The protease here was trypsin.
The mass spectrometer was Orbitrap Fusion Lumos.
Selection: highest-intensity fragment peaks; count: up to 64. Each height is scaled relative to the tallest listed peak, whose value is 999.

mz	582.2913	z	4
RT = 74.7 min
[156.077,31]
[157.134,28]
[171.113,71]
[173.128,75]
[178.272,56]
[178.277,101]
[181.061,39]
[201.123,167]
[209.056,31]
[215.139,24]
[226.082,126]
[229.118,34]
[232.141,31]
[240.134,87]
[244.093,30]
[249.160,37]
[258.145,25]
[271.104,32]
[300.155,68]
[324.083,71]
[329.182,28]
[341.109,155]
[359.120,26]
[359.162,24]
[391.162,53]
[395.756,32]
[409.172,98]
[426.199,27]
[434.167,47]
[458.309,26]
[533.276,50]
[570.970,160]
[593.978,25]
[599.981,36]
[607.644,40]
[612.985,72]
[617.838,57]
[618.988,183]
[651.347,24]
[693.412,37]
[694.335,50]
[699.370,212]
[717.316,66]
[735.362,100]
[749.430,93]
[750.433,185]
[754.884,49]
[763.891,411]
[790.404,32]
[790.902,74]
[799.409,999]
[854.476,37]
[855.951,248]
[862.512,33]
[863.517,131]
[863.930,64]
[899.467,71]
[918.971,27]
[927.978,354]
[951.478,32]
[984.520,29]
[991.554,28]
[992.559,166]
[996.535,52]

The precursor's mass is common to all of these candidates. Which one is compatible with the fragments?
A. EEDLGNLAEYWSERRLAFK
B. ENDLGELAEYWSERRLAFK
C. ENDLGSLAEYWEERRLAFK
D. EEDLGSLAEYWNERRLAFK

Choose C, ENDLGSLAEYWEERRLAFK.

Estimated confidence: high
Peaks accounted for:
* 171.11 = internal-LG
* 173.13 = internal-SL-CO
* 201.12 = internal-SL
* 226.08 = b2-H2O
* 229.12 = internal-DL
* 240.13 = internal-LGS-H2O
* 244.09 = b2
* 258.15 = internal-LGS
* 329.18 = internal-GSLA
* 341.11 = b3-H2O
* 359.12 = b3
* 395.76 = y6^2+
* 533.28 = y12^3+
* 570.97 = y13^3+
* 599.98 = y14^3+
* 617.84 = y9^2+
* 618.99 = y15^3+
* 699.37 = y10^2+
* 754.88 = y11-H2O^2+
* 763.89 = y11^2+
* 790.40 = y12-H2O^2+
* 790.90 = y12-NH3^2+
* 799.41 = y12^2+
* 855.95 = y13^2+
* 899.47 = y14^2+
* 918.97 = y15-H2O^2+
* 927.98 = y15^2+
* 984.52 = y16^2+